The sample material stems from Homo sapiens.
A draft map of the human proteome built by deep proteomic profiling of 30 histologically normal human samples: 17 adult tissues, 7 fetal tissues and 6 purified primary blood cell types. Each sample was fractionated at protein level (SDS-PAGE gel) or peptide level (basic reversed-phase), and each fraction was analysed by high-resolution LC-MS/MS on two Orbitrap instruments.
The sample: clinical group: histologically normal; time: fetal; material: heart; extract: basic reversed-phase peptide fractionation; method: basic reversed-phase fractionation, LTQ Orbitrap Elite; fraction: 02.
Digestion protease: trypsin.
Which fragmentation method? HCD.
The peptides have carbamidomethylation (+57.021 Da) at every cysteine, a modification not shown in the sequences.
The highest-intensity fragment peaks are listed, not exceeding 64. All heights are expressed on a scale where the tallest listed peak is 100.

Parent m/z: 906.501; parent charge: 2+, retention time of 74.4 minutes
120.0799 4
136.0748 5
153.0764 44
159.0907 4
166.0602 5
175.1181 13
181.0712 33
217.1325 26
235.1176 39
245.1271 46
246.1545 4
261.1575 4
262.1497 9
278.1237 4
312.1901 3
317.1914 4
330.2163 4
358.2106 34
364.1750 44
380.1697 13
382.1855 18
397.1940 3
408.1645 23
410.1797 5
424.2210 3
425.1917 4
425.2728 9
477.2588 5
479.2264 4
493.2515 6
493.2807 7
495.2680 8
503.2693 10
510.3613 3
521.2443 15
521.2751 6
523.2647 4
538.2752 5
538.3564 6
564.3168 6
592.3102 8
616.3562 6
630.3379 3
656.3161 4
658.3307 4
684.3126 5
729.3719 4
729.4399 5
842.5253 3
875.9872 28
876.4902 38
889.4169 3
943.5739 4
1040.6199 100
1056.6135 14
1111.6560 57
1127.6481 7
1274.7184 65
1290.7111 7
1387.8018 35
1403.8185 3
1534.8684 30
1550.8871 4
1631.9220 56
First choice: [+43.0058]-HPFLYAPTILLWAAR - 99%
PTMs: carbamylation on the N-terminus
Calculated monoisotopic mass: 1810.9883 Da
Matched intensity: 65%
From protein: Alpha-fetoprotein (AFP, P02771)
Organism: Homo sapiens
Measured neutral mass: 1810.987 Da
Residues the ladder does not order: none
Peak identities: 120.0799: F immonium | 136.0748: Y immonium | 153.0764: a1 | 159.0907: W immonium | 175.1181: y1 | 181.0712: b1 | 217.1325: PF-CO internal | 245.1271: PF internal | 246.1545: y2 | 261.1575: FL internal | 278.1237: b2 | 312.1901: PTI internal | 317.1914: y3 | 358.2106: PFL internal | 397.1940: a3 | 424.2210: FLY internal | 425.1917: b3 | 425.2728: PTIL internal | 503.2693: y4 | 521.2751: PFLY internal | 538.2752: b4 | 538.3564: PTILL internal | 592.3102: PFLYA internal | 616.3562: y5 | 729.4399: y6 | 842.5253: y7 | 943.5739: y8 | 1040.6199: y9 | 1111.6560: y10 | 1274.7184: y11 | 1387.8018: y12 | 1534.8684: y13 | 1631.9220: y14